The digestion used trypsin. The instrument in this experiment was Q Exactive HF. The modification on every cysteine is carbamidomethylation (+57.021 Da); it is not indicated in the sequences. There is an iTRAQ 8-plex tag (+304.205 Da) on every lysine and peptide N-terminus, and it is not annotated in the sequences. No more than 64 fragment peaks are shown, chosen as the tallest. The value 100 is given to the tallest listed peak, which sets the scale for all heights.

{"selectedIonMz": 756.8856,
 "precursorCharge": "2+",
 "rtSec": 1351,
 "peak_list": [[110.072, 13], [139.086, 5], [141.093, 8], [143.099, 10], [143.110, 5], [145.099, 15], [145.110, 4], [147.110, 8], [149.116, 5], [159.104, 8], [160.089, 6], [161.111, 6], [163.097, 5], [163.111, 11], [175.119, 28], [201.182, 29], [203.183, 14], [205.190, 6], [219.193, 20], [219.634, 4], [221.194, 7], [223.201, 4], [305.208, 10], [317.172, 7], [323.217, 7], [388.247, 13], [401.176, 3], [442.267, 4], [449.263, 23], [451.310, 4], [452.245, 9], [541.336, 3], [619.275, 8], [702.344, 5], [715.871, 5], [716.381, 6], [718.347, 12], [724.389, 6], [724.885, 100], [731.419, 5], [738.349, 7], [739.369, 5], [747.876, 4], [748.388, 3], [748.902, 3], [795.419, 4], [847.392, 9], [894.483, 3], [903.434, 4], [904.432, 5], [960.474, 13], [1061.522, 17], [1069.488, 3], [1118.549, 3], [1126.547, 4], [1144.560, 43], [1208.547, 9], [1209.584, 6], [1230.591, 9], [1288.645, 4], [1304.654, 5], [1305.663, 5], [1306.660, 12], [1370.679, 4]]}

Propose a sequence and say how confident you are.
M[+15.9949]TLEVSNNER - 99%

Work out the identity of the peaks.
y1 (175.119) | y5 (619.275) | y6 (718.347) | y7 (847.392) | y8 (960.474) | y9 (1061.522) | b1 (452.245) | b4 (795.419) | b5 (894.483) | y3-NH3 (401.176) | b4-CH4SO (731.419) | precursor-CH4SO++ (724.885) | precursor-H2O++ (747.876)

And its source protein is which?
TEP1-F (A0T1M0), residues 271 to 280; the same sequence is also encoded elsewhere (other genes: 2).

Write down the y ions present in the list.
y1, y5, y6, y7, y8 and y9.

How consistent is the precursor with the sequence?
The calculated m/z is 756.8851, so the error is +0.7 ppm.

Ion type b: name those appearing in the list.
b1, b4 and b5.